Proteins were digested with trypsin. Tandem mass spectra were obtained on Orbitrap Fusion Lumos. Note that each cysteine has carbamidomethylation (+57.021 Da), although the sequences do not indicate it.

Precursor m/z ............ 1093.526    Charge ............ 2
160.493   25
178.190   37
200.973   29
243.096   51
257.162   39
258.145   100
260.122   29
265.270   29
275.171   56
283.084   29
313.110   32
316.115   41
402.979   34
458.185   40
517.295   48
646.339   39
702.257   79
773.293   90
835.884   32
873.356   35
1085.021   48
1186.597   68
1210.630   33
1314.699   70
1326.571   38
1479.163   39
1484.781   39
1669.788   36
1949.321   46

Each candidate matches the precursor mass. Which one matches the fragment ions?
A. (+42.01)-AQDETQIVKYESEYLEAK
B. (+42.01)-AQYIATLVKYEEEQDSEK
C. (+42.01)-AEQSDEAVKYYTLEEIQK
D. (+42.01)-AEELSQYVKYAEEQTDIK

Answer: C
Per candidate, the matched b and y ions number 0 for A, 0 for B, 12 for C and 1 for D.

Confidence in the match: high
Peak identities:
m/z 258.145: y(2)-NH3
m/z 773.293: b(7)
m/z 702.257: b(6)
m/z 1314.699: y(10)
m/z 1186.597: y(9)
m/z 275.171: y(2)
m/z 243.096: b(2)
m/z 1085.021: prec-NH3²⁺
m/z 517.295: y(4)
m/z 316.115: internal DEA
m/z 458.185: b(4)
m/z 1484.781: y(12)
m/z 257.162: y(2)-H2O
m/z 646.339: y(5)
m/z 1326.571: b(11)
m/z 1669.788: b(14)